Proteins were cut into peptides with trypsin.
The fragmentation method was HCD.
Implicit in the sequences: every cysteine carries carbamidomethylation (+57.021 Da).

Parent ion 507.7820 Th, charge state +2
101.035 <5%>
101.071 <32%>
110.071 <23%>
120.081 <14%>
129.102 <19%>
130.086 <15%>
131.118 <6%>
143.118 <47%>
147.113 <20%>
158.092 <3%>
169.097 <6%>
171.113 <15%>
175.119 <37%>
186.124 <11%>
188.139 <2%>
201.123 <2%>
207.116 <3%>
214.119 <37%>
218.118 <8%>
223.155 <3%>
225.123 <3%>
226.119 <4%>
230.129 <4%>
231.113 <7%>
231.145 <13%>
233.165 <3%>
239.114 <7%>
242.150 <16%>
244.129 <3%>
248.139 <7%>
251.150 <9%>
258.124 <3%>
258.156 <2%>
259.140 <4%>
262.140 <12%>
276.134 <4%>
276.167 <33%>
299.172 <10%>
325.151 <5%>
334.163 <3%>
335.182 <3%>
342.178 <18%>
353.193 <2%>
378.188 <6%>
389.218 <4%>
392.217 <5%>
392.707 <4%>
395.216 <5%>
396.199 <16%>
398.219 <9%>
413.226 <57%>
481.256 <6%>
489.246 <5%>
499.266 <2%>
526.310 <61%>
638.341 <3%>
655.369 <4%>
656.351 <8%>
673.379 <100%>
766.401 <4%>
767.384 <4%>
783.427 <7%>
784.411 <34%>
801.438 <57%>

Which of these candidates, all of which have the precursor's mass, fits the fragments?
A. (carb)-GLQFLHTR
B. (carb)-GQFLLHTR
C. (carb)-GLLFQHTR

A: (carb)-GLQFLHTR. Matched b and y ions per candidate: 10 for A, 6 for B and 6 for C.

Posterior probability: 0.99
Peak labels:
b1 101.035
imm. Q 101.071
imm. H 110.071
imm. F 120.081
y1-NH3 158.092
y1 175.119
a2 186.124
b2 214.119
int(LH-CO) 223.155
int(HT) 239.114
int(LQ) 242.150
int(QF-CO) 248.139
int(LH) 251.150
y2-H2O 258.156
y2-NH3 259.140
int(QF) 276.134
y2 276.167
b3-NH3 325.151
b3 342.178
int(LQF) 389.218
y6-H2O++ 392.217
y6-NH3++ 392.707
y3-H2O 395.216
y3-NH3 396.199
int(FLH) 398.219
y3 413.226
b4 489.246
precursor-NH3++ 499.266
y4 526.310
y5-H2O 655.369
y5-NH3 656.351
y5 673.379
y6-H2O 783.427
y6-NH3 784.411
y6 801.438